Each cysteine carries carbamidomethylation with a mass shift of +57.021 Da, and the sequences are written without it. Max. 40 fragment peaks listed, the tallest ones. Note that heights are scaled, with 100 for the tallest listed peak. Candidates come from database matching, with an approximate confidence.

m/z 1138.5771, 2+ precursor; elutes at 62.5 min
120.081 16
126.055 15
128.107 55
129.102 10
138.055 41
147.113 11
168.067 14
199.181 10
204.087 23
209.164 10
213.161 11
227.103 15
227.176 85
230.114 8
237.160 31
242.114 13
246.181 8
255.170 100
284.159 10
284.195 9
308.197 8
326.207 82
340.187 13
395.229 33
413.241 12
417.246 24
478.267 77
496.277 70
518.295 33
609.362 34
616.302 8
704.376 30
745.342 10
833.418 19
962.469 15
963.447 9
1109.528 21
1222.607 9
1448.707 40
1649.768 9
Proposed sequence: [Acetyl]-IVASTLSNPELFEEWTGNVK [99%]
Modified residues: acetylation on the N-terminus
Elemental formula: C103H158N24O34
Calculated mass: 2275.1372 Da
Precursor error: +1.1 ppm
Share of listed intensity explained: 76%
Bond coverage: 14 of 19
Observed mass: 2275.140 Da
Residues the ladder does not order: I1-V2, T5-L6, S7-N8, P9-E10, G17-N18
Peak identities: imm. F = 120.081, a1 = 128.107, y1-H2O = 129.102, y1 = 147.113, PE internal = 227.103, a2 = 227.176, b2-H2O = 237.160, y2 = 246.181, b2 = 255.170, b3-H2O = 308.197, b3 = 326.207, PEL internal = 340.187, b4-H2O = 395.229, b4 = 413.241, y4 = 417.246, b5-H2O = 496.277, y5 = 518.295, b6-H2O = 609.362, PELFE internal = 616.302, y6 = 704.376, PELFEE internal = 745.342, y7 = 833.418, y8 = 962.469, y9 = 1109.528, y10 = 1222.607, y12 = 1448.707, y14 = 1649.768

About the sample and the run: This sample is of Homo sapiens origin. Digested with trypsin. Method used for fragmentation: HCD.